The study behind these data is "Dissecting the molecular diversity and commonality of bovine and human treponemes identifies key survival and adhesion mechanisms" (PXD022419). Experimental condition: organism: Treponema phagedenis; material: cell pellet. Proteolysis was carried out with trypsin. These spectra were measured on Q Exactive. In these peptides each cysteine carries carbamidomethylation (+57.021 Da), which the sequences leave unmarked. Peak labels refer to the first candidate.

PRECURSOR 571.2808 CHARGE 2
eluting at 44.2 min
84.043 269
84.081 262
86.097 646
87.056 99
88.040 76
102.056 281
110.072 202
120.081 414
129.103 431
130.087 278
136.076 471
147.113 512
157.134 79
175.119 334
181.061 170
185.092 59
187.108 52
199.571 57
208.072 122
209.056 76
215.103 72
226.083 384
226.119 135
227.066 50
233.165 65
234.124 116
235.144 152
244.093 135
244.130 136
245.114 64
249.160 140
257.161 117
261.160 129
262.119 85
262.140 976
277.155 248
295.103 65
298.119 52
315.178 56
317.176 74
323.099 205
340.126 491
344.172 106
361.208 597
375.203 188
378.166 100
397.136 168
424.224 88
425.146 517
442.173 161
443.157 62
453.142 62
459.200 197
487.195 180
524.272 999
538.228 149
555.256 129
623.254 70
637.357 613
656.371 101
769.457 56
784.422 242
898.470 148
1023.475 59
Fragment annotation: 147.113 = y(1)+ +K | 262.140 = y(2)+ +D | 361.208 = y(3)+ +V | 524.272 = y(4)+ +Y | 637.357 = y(5)+ +L | 784.422 = y(6)+ +F | 898.470 = y(7)+ +N | 244.093 = b(2)+ +EN | 129.103 = y(1)-H2O+ | 130.087 = y(1)-NH3+ | 244.130 = y(2)-H2O+ | 245.114 = y(2)-NH3+ | 226.083 = b(2)-H2O+ | 227.066 = b(2)-NH3+ | 340.126 = b(3)-H2O+ | 487.195 = b(4)-H2O+ | 102.056 = a(1)+ | 187.108 = int VD-CO | 215.103 = int VD | 233.165 = int FL-CO | 234.124 = int NF-CO | 249.160 = int LY-CO | 261.160 = int FL | 262.119 = int NF | 277.155 = int LY | 375.203 = int NFL | 378.166 = int YVD | 424.224 = int FLY | 84.043 = immonium E-H2O | 84.081 = immonium K-NH3 | 86.097 = immonium L/I | 87.056 = immonium N | 88.040 = immonium D | 120.081 = immonium F | 136.076 = immonium Y
Possible identities:
#1 ENNFLYVDK (confidence 99%)
Molecular formula: C52H76N12O17; Theoretical neutral mass: 1140.5451 Da; Precursor error: +1.7 ppm; Bonds covered: 7 of 8; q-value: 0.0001; Observed mass: 1140.547 Da